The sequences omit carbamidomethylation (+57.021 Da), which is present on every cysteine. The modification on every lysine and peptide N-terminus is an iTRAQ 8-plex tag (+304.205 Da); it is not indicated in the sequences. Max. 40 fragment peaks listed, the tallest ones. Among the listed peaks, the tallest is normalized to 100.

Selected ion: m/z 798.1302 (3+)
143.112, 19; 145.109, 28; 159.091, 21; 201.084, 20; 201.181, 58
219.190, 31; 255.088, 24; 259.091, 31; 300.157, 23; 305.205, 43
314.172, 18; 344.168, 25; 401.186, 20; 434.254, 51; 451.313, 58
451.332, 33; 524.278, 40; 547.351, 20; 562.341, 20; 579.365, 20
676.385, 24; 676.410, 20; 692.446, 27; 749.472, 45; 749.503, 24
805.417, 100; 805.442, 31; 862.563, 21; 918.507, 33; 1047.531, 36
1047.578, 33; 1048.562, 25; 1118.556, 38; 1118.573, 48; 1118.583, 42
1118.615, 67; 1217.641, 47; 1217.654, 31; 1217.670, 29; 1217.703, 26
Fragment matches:
mz,ion
451.313,y1
749.472,y4
862.563,y5
434.254,b1
676.385,b3
805.417,b4
918.507,b5
1047.531,b6
1118.583,b7
1217.654,b8
562.341,y2-17
579.365,y8-18^2+
300.157,EAV internal
314.172,LEA internal
Proposed peptide: ELEELEAVLAELGLQK - 0.99
PTMs: only the fixed ones; Molecular formula: C93[13C]14H182N24[15N]2O34; Theoretical neutral mass: 2391.3722 Da; Error: -1.4 ppm; Intensity explained: 39%; Cleavages seen: 10 of 15; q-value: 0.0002; Residues whose order the peaks leave open: L2-E3, L9-E11, G13-Q15

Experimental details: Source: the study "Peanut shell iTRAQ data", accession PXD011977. Source organism: Arachis hypogaea. Sample conditions: run type: fraction series; material: shell; extract: high-pH reversed-phase peptide fraction; itraq channels: mixed treatment conditions. Protein digestion was performed with trypsin. The data come from TripleTOF 5600.